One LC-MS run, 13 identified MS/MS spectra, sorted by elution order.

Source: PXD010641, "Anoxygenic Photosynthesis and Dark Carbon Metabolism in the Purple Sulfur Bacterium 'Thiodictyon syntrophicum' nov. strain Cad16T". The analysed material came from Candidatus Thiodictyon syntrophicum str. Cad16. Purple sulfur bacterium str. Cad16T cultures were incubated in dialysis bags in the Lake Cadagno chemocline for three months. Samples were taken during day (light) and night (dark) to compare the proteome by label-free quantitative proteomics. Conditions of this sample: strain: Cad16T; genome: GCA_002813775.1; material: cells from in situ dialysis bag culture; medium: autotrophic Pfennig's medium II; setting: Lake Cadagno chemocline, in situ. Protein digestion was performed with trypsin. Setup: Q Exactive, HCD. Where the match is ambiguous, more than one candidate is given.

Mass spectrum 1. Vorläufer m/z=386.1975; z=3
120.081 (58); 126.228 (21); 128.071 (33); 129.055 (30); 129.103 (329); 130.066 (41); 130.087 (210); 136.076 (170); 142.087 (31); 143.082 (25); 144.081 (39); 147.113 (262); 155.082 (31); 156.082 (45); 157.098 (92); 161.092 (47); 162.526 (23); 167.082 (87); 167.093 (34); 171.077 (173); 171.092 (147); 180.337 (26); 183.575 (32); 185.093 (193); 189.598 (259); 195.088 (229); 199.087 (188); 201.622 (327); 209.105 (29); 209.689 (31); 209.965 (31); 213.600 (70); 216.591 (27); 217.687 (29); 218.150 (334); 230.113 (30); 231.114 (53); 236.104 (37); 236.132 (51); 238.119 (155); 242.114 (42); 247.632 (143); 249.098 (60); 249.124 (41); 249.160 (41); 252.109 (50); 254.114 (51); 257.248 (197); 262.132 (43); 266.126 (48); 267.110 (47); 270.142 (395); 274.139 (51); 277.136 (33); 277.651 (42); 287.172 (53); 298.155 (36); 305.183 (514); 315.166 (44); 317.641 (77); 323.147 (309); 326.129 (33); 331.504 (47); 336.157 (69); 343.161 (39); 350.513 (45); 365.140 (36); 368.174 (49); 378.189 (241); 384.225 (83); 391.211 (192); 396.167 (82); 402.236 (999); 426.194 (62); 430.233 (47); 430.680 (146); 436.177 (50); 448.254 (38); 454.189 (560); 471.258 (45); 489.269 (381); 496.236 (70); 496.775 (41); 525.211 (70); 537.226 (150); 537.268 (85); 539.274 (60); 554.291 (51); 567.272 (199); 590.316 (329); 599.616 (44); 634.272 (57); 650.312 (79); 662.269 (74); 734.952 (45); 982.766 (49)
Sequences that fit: {"AGHGMITSPSAK": "confident, 99%"}
PTMs: none
Neutral mass: 1155.571 Da
Identified fragments: {"y1-H2O": 129.103, "y1-NH3": 130.087, "y1": 147.113, "SP-CO internal": 157.098, "SP-H2O internal": 167.082, "GH-CO internal": 167.093, "SP internal": 185.093, "GH internal": 195.088, "y4++": 201.622, "y2": 218.150, "y5-H2O++": 236.132, "GHG internal": 252.109, "b3": 266.126, "y3-H2O": 287.172, "y3": 305.183, "b4": 323.147, "HGM internal": 326.129, "SPSA internal": 343.161, "y4-H2O": 384.225, "y4": 402.236, "a5": 426.194, "b5-H2O": 436.177, "b5": 454.189, "y5-H2O": 471.258, "y5": 489.269, "a6": 539.274, "b6": 567.272, "y6": 590.316, "b7-H2O": 650.312}

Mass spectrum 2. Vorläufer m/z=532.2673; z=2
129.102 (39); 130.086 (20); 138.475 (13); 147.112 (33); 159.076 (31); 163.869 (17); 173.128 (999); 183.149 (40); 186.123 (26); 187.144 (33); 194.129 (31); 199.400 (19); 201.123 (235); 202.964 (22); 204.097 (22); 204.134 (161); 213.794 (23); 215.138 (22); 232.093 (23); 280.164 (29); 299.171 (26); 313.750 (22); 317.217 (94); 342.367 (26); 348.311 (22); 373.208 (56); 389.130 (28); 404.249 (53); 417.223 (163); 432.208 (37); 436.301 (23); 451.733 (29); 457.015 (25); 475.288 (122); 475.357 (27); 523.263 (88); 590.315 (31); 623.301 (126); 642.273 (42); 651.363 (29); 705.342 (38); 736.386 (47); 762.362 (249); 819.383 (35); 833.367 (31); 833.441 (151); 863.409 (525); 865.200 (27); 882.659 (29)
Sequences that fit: {"SLTGDDASIGK": "confident, 99%"}
PTMs: none
Neutral mass: 1062.520 Da
Identified fragments: {"y1-H2O": 129.102, "y1-NH3": 130.086, "y1": 147.112, "TG internal": 159.076, "a2": 173.128, "y2-H2O": 186.123, "LT-CO internal": 187.144, "b2": 201.123, "y2": 204.134, "LT internal": 215.138, "y3": 317.217, "TGDD internal": 389.130, "y4": 404.249, "y9++": 432.208, "y5": 475.288, "precursor-H2O++": 523.263, "y6": 590.315, "b7-H2O": 642.273, "y7": 705.342, "y8": 762.362, "y9": 863.409}

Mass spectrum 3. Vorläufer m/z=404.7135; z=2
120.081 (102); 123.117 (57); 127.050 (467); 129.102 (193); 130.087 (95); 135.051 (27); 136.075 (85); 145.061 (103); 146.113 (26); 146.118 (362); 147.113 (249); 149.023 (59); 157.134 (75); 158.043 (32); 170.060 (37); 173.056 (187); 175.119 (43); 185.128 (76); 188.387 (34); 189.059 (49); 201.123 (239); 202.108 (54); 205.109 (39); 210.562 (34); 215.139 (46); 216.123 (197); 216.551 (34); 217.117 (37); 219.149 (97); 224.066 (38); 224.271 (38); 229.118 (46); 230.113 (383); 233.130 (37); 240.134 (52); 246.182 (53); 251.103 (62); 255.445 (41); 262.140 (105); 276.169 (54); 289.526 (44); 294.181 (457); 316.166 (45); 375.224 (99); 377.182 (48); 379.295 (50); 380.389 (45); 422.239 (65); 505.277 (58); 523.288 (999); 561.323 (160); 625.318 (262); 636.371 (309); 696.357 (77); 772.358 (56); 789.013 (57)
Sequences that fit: {"GDITQFK": "confident, 99%"}
PTMs: none
Neutral mass: 807.412 Da
Identified fragments: {"Imm-F": 120.081, "y1-H2O": 129.102, "y1-NH3": 130.087, "a2": 145.061, "y1": 147.113, "b2": 173.056, "y2-H2O": 276.169, "y2": 294.181, "TQF internal": 377.182, "y3": 422.239, "y4-H2O": 505.277, "y4": 523.288, "y5": 636.371}

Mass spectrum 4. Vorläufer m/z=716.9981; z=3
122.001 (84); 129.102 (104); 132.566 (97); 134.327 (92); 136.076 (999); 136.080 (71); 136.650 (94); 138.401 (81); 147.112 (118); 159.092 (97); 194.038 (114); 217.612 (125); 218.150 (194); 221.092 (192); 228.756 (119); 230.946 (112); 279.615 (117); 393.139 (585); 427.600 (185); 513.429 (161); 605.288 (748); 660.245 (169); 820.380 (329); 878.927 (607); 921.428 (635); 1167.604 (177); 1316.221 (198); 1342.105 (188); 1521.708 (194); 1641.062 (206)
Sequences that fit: {"YGGDPLRDPGAETSQGQSDAK": "probable, 90%"}
PTMs: none
Neutral mass: 2147.972 Da
Identified fragments: {"y1-H2O": 129.102, "Imm-Y": 136.076, "y1": 147.112, "y2": 218.150, "b2": 221.092, "b4": 393.139, "y6": 605.288, "y8": 820.380, "y17++": 878.927, "y9": 921.428}

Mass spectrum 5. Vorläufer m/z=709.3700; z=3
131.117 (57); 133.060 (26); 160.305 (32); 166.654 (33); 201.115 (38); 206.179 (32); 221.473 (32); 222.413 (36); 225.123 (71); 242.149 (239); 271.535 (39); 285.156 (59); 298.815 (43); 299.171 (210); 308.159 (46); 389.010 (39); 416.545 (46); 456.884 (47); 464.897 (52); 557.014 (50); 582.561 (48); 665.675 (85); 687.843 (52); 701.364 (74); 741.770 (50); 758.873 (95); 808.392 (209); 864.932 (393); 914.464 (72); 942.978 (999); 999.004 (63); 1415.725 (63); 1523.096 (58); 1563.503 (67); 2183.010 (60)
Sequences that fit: {"IQGVLTEEQRAAEAAQQQR": "probable, 90%"}
PTMs: none
Neutral mass: 2125.088 Da
Identified fragments: {"b2-NH3": 225.123, "b2": 242.149, "QGV internal": 285.156, "b3": 299.171, "y6": 701.364, "y14++": 808.392, "y15++": 864.932, "y16++": 914.464, "y17++": 942.978}

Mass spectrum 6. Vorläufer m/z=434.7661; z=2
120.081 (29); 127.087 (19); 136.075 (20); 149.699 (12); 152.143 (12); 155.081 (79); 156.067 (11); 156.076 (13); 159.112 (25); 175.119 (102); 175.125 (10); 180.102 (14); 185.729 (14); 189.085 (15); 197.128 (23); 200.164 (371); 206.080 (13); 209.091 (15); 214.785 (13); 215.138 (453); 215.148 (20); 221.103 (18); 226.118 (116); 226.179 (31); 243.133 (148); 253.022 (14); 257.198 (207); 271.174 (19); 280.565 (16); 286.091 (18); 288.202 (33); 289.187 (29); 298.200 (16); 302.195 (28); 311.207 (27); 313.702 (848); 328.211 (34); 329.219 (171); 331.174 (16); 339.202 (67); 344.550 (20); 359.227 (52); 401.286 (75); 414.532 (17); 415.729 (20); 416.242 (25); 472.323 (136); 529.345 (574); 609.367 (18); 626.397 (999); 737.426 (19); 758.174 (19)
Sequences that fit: {"LEPGALLR": "confident, 99%"}
PTMs: none
Neutral mass: 867.518 Da
Identified fragments: {"PG-CO internal": 127.087, "PG internal": 155.081, "y1": 175.119, "a2": 215.138, "PGA internal": 226.118, "b2": 243.133, "y2-NH3": 271.174, "y2": 288.202, "y6++": 313.702, "PGAL internal": 339.202, "y3": 401.286, "y4": 472.323, "y5": 529.345, "y6-NH3": 609.367, "y6": 626.397, "y7-H2O": 737.426}

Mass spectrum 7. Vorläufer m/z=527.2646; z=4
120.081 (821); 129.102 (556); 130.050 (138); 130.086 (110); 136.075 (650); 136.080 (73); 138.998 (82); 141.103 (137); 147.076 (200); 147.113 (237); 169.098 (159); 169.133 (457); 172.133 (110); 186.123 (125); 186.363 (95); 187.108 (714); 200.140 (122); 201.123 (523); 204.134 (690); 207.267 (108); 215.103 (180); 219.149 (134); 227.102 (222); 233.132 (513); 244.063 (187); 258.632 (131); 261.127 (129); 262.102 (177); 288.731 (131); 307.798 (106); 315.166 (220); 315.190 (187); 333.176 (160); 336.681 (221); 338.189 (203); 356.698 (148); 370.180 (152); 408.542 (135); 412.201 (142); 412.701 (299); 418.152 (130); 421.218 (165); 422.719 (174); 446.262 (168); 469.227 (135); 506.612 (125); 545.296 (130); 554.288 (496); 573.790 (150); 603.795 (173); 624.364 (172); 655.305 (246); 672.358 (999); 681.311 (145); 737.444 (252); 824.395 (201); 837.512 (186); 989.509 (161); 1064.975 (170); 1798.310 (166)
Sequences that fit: {"M[Oxidation]LGEPHNLLHEFPELEGK": "probable, 90%"}
PTMs: oxidation on M1
Neutral mass: 2105.029 Da
Identified fragments: {"Imm-F": 120.081, "y1-H2O": 129.102, "y1-NH3": 130.086, "y1": 147.113, "y2-H2O": 186.123, "y2-NH3": 187.108, "y2": 204.134, "a2": 233.132, "b2": 261.127, "y3-H2O": 315.166, "y3": 333.176, "y6++": 336.681, "y4": 446.262, "PELE internal": 469.227, "y6": 672.358}

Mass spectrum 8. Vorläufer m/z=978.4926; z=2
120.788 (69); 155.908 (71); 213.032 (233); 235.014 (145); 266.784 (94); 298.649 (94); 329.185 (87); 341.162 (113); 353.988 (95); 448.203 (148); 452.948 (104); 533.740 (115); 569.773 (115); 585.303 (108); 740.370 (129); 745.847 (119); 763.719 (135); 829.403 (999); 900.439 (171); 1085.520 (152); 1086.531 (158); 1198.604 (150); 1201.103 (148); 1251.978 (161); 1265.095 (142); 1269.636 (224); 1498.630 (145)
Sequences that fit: {"AWTAGTVALANAPGAGVADDK": "probable, 90%"}
PTMs: none
Neutral mass: 1954.971 Da
Identified fragments: {"b3-H2O": 341.162, "y4": 448.203, "b8-H2O": 740.370, "y9": 829.403, "y10": 900.439, "y12": 1085.520, "y12 13C": 1086.531, "y13": 1198.604, "y14": 1269.636}

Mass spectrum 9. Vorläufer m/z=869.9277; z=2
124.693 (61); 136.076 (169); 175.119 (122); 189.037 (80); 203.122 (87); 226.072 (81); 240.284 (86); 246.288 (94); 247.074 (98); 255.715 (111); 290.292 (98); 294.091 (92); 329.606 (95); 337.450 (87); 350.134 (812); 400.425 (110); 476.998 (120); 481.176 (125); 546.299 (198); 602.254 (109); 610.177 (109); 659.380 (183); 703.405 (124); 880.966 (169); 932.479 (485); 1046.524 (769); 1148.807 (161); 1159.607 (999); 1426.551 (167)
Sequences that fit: {"AYDMVLNGSEIGGGSIR": "confident, 99%"}
PTMs: none
Neutral mass: 1737.841 Da
Identified fragments: {"Imm-Y": 136.076, "y1": 175.119, "DM internal": 247.074, "b3": 350.134, "b4": 481.176, "y6": 546.299, "y7": 659.380, "y10": 932.479, "y11": 1046.524, "y12": 1159.607}

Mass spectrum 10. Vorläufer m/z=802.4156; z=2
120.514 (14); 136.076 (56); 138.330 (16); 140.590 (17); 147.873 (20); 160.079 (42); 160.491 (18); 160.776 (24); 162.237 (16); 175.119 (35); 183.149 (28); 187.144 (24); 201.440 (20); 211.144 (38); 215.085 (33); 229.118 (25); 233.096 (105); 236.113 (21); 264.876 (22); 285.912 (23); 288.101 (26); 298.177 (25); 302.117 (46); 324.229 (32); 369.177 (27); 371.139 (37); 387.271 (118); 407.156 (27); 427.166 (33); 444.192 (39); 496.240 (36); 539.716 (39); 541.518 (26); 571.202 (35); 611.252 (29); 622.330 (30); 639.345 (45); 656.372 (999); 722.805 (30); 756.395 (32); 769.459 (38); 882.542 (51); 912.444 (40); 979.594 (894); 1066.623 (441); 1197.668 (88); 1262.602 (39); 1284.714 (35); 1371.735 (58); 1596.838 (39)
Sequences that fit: {"MTSSMSPLIPGDVLR": "confident, 99%"}
PTMs: none
Neutral mass: 1602.817 Da
Identified fragments: {"y1": 175.119, "PL-CO internal": 183.149, "PL internal": 211.144, "b2-H2O": 215.085, "b2": 233.096, "SPL internal": 298.177, "b3-H2O": 302.117, "PLI internal": 324.229, "PGDV internal": 369.177, "y3": 387.271, "b4": 407.156, "y6-NH3": 639.345, "y6": 656.372, "y7": 769.459, "y8": 882.542, "y9": 979.594, "y10": 1066.623, "y11": 1197.668, "y13": 1371.735}

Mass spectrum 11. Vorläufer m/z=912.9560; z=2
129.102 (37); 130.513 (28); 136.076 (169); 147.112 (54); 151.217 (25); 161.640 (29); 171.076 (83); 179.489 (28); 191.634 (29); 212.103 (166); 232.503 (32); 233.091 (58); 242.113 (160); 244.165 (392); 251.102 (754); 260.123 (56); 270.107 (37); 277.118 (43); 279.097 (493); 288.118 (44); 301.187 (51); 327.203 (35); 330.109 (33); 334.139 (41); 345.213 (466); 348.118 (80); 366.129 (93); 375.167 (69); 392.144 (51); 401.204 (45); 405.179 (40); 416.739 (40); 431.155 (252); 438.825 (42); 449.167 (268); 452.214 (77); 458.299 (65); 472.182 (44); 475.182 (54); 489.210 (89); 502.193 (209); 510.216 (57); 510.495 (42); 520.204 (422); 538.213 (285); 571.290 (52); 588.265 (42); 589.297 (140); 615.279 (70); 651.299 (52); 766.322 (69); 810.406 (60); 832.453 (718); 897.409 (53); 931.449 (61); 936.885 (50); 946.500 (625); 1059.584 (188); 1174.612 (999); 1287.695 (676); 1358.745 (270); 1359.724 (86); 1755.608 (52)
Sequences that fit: {"DYSTAIDINPNYITPK": "confident, 99%"}
PTMs: none
Neutral mass: 1823.897 Da
Identified fragments: {"y1-H2O": 129.102, "Imm-Y": 136.076, "y1": 147.112, "NP internal": 212.103, "STA-H2O internal": 242.113, "y2": 244.165, "a2": 251.102, "STA internal": 260.123, "b2": 279.097, "y3-H2O": 327.203, "y3": 345.213, "b3-H2O": 348.118, "b3": 366.129, "PNY internal": 375.167, "TAID internal": 401.204, "b4-H2O": 449.167, "y4": 458.299, "NPNY internal": 489.210, "a5": 510.216, "b5-H2O": 520.204, "b5": 538.213, "PNYIT internal": 589.297, "b6": 651.299, "b7": 766.322, "y7": 832.453, "y8": 946.500, "y9": 1059.584, "y10": 1174.612, "y11": 1287.695, "y12": 1358.745}

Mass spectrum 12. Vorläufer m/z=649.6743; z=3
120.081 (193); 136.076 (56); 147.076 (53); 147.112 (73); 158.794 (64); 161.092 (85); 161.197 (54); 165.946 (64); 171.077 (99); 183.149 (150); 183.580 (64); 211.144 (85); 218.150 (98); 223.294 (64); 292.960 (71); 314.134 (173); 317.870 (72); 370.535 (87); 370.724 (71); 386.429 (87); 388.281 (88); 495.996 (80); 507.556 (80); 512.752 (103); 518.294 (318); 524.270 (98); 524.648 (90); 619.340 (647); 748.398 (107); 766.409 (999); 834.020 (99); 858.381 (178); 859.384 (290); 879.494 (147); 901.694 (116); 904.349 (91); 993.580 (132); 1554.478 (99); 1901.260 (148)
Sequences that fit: {"STENPTDLPLIFTASAAAK": "probable, 90%"}
PTMs: none
Neutral mass: 1946.001 Da
Identified fragments: {"Imm-F": 120.081, "y1": 147.112, "a2": 161.092, "b2-H2O": 171.077, "LP-CO internal": 183.149, "LP internal": 211.144, "y2": 218.150, "PTD internal": 314.134, "y6": 518.294, "PTDLP internal": 524.270, "y7": 619.340, "y8-H2O": 748.398, "y8": 766.409, "b8": 858.381, "y9": 879.494}

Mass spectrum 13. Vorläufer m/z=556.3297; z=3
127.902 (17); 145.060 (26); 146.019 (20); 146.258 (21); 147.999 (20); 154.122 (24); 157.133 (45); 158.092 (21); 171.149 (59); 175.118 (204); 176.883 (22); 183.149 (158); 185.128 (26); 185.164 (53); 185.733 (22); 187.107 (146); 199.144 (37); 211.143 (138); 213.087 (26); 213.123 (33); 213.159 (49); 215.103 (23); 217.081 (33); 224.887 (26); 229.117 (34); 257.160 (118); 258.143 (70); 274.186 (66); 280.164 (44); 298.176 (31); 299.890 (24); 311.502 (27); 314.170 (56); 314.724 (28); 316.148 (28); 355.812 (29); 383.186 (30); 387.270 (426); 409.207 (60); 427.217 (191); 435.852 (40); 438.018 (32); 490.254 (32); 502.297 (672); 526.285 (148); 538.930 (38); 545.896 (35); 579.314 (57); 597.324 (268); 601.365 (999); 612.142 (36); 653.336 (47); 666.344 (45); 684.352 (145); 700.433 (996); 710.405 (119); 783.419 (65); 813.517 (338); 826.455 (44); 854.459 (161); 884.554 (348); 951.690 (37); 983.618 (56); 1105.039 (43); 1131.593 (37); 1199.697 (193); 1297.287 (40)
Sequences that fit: {"SGLPLSEVAIVVDIVR": "confident, 98%"}
PTMs: none
Neutral mass: 1665.967 Da
Identified fragments: {"b2": 145.060, "AI-CO internal": 157.133, "y1-NH3": 158.092, "VV-CO internal": 171.149, "y1": 175.118, "LP-CO internal": 183.149, "AI internal": 185.128, "IV-CO internal": 185.164, "VD-CO internal": 187.107, "VV internal": 199.144, "LP internal": 211.143, "IV internal": 213.159, "VD internal": 215.103, "SE internal": 217.081, "EV internal": 229.117, "y2-NH3": 257.160, "b3": 258.143, "y2": 274.186, "PLS-H2O internal": 280.164, "PLS internal": 298.176, "VVD internal": 314.170, "SEV internal": 316.148, "y3": 387.270, "PLSE internal": 427.217, "y4": 502.297, "PLSEV internal": 526.285, "PLSEVA internal": 597.324, "y5": 601.365, "b7-H2O": 666.344, "b7": 684.352, "y6": 700.433, "b8": 783.419, "y7": 813.517, "b9": 854.459, "y8": 884.554, "y9": 983.618, "y11": 1199.697}